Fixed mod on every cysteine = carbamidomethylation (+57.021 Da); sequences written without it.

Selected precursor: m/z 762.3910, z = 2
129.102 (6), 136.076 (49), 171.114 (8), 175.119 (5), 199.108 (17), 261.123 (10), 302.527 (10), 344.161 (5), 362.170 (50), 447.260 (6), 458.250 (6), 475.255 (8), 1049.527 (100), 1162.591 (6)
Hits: {"TPYIPNATAHPWR": "highly likely"}
Mods: none
Error: -0.4 ppm
Matched intensity: 93%
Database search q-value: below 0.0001
Precursor neutral mass: 1522.767 Da
Order not fixed by the main ion series: T1-P2, P5-H10, P11-W12
Assigned peaks: y(1) (175.119), y(3) (458.250), y(9) (1049.527), b(2) (199.108), b(3) (362.170), b(4) (475.255), b(3)-H2O (344.161), a(2) (171.114), a(4) (447.260), int PY (261.123), imm. Y (136.076)

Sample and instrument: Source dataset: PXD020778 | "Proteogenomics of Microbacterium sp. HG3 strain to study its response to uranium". The sample was taken from Microbacterium sp. Experimental condition: strain: HG3. Digestion of the proteins employed trypsin. Which instrument? Q Exactive HF.